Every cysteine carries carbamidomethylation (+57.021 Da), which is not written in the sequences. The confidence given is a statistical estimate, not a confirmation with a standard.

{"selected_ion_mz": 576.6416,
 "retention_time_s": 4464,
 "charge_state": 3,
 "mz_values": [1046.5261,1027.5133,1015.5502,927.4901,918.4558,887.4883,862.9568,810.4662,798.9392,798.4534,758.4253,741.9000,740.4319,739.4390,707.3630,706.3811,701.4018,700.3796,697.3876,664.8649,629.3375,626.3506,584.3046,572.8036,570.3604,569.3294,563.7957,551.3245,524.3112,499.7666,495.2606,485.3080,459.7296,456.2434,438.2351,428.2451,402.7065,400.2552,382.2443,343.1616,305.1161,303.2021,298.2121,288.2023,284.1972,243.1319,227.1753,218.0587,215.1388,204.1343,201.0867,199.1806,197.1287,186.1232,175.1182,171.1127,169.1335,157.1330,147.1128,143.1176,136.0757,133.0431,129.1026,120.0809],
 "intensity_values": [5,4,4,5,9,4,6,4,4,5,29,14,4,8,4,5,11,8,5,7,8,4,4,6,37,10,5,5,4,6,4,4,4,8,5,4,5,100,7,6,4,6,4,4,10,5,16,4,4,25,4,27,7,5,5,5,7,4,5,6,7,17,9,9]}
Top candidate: ILGLGDLGACGMGIPVGK
Confidence: 90%
PTMs: only the fixed ones | Chemical formula: C75H130N20O22S2 | Monoisotopic mass: 1726.9110 Da | Backbone bonds with an ion: 12 of 17 | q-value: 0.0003 | Taxon: Psylliodes chrysocephalus | Measured neutral mass: 1726.903 Da | Residues whose order the peaks leave open: L4-D6, L7-G8, G13-I14
What each peak is: 129.1026 is y1-18, 133.0431 is immonium C(cam), 143.1176 is LG-28 internal, 147.1128 is y1, 169.1335 is PV-28 internal, 171.1127 is LG internal, 186.1232 is y2-18, 197.1287 is PV internal, 199.1806 is a2, 204.1343 is y2, 218.0587 is CG internal, 227.1753 is b2, 284.1972 is b3, 303.2021 is y3, 343.1616 is GLGD internal, 382.2443 is y4-18, 400.2552 is y4, 459.7296 is y9^2, 551.3245 is b6-18, 569.3294 is b6, 570.3604 is y6, 701.4018 is y7, 739.4390 is b8, 758.4253 is y8, 810.4662 is b9, 918.4558 is y9, 1027.5133 is b11

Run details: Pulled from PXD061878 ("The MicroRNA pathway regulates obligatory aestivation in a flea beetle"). This sample is of Psylliodes chrysocephalus origin. Digestion: trypsin. Run on Q Exactive, fragmented with HCD.